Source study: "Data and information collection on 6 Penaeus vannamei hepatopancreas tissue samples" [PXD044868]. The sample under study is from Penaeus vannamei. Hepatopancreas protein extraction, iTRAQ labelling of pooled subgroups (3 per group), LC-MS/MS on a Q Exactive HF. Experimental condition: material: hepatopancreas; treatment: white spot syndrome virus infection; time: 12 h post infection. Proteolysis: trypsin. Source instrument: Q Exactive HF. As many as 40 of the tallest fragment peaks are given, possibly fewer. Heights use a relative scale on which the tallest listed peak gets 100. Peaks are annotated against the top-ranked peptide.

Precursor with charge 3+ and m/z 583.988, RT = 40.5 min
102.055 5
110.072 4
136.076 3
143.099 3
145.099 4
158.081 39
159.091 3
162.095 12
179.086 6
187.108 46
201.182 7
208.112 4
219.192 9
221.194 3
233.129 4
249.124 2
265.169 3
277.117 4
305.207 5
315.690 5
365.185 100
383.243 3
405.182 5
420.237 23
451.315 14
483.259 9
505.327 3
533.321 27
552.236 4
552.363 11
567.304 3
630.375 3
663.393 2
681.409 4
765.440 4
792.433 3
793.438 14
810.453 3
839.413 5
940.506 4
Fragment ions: 451.315: y1, 552.363: y2, 681.409: y3, 810.453: y4, 420.237: b1, 533.321: b2, 630.375: b3, 793.438: b4, 940.506: b5, 663.393: y3-H2O, 792.433: y4-H2O, 505.327: a2, 765.440: a4, 102.055: Imm-E, 136.076: Imm-Y
Putative peptide: (itraq8)-DIPYFEETK(itraq8) (prob. 0.99)
Chemical formula: C67[13C]14H124N16[15N]2O24
Calculated mass: 1748.9446 Da
Stretches of unproven order: none